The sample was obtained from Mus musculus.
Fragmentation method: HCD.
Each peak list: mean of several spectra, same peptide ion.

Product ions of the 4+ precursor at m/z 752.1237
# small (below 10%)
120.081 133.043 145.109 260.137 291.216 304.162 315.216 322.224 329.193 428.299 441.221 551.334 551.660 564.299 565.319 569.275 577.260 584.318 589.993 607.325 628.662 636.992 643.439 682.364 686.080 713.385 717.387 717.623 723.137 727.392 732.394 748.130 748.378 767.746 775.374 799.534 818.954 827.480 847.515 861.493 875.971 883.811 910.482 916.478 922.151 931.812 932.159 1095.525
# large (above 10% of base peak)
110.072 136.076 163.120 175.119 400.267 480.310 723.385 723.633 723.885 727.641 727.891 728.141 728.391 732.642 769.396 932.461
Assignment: [+144.1021]-LK[+144.1021]ISS[+79.9663]PVRVC[+57.0215]QNC[+57.0215]YYSLQHER
Probability: 70%
Close rivals: [+144.1021]-LK[+144.1021]IS[+79.9663]SPVRVC[+57.0215]QNC[+57.0215]YYSLQHER [30%]
Protein match: WD repeat and FYVE domain-containing protein 3 (Wdfy3, Q6VNB8); Protein's organism: Mus musculus
Peak annotations, assuming the first: imm H 110.072, imm C(cam) 133.043, imm Y 136.076, tag ion 145.109, y1 175.119, y2 304.162, b5-98^2+ 400.267, y3 441.221, y4 569.275, b12^3+ 584.318, y5 682.364, y6 769.396, b16^3+ 775.374, b5-98 799.534, b11^2+ 818.954, b12^2+ 875.971, y7 932.461, y8 1095.525